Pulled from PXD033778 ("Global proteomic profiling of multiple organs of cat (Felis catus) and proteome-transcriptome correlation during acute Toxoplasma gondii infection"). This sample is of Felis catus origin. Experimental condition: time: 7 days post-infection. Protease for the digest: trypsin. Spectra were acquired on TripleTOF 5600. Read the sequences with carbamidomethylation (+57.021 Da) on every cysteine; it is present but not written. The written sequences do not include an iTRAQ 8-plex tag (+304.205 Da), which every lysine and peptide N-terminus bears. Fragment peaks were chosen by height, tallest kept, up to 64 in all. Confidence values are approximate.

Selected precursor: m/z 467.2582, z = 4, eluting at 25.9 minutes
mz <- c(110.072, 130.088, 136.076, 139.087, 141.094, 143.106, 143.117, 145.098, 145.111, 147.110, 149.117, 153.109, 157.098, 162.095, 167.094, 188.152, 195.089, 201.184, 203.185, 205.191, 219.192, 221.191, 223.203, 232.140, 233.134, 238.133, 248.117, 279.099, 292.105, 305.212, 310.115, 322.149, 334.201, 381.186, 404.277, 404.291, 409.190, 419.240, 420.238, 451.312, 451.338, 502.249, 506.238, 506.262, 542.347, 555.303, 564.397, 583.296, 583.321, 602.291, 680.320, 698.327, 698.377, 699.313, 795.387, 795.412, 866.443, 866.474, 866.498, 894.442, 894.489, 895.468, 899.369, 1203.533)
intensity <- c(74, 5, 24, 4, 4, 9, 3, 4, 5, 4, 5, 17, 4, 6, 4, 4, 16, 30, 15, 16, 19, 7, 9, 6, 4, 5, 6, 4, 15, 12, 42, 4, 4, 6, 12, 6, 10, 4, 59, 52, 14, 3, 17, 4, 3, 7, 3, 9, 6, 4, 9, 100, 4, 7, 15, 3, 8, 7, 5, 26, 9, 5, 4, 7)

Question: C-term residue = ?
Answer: Lysine (K)

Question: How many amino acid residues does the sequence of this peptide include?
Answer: The peptide is 11 residues long.

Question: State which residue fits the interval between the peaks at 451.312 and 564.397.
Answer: The gap amounts to 113.085; the matching residue is leucine or isoleucine (L/I) at residue mass 113.084.

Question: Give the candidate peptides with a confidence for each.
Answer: DYDPVHGDVIK
Estimated confidence: 0.99

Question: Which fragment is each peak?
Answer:
| m/z | ion |
|---|---|
| 451.312 | y1 |
| 564.397 | y2 |
| 420.238 | b1 |
| 583.296 | b2 |
| 698.327 | b3 |
| 795.387 | b4 |
| 894.442 | b5 |
| 1203.533 | b8 |
| 602.291 | b8²⁺ |
| 680.320 | b3-H2O |
| 555.303 | a2 |
| 310.115 | internal HGD |
| 110.072 | imm(H) |
| 136.076 | imm(Y) |
| 305.212 | tag ion |

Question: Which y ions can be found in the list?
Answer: y1 and y2.

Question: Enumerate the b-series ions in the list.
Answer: b1, b2, b3, b4, b5 and b8.

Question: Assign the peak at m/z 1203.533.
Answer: You are looking at b8 at m/z 1203.533, which corresponds to the first 8 residues (DYDPVHGD), charge 1+.